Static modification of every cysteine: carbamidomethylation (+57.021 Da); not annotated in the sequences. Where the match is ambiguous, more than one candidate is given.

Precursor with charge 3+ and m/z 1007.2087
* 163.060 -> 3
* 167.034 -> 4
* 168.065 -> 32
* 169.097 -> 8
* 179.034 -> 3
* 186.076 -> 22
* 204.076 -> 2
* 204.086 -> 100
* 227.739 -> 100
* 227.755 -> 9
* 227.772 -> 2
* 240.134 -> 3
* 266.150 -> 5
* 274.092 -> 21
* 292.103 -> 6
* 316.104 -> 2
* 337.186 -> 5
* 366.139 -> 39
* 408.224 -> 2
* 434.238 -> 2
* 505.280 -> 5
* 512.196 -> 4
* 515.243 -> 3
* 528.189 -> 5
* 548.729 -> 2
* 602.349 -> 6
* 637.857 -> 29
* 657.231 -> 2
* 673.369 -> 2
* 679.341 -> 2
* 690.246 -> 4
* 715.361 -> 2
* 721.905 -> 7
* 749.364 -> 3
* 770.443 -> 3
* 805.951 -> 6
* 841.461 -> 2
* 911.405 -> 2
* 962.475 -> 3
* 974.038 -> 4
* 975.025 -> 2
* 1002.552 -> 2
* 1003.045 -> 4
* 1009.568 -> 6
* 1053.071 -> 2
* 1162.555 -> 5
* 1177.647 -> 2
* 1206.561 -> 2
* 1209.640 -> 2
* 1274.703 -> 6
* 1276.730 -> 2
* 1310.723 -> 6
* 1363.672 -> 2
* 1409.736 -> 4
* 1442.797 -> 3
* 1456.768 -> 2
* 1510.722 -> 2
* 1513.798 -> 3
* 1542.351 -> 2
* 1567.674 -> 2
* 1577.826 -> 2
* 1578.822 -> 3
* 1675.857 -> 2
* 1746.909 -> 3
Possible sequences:
* EAASGVTVTVTGPPAAPAPAPPAPAAPAPGTLSK (confidence 90%)
PTMs: none | Chemical formula: C135H219N35O43 | Calculated mass: 3018.6026 Da | Precursor mass error: +0.6 ppm | Order not fixed by the main ion series: E1-V6, T7-V8, T9-V10, P13-A15, P17-A18, P22-A23, P24-A26, P27-A28, P29-K34
Annotation: 602.349 y6, 770.443 y8, 1009.568 y11, 505.280 y11²⁺, 1177.647 y13, 1274.703 y14, 637.857 y14²⁺, 673.369 y15²⁺, 1442.797 y16, 721.905 y16²⁺, 805.951 y18²⁺, 841.461 y19²⁺, 974.038 y22²⁺, 1002.552 y23²⁺, 1053.071 y24²⁺, 515.243 b6, 715.361 b8, 1409.736 b16, 1577.826 b18, 1003.045 y23²⁺ iso1, 1578.822 b18 iso1

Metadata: The digest was prepared with trypsin. The method of fragmentation was HCD.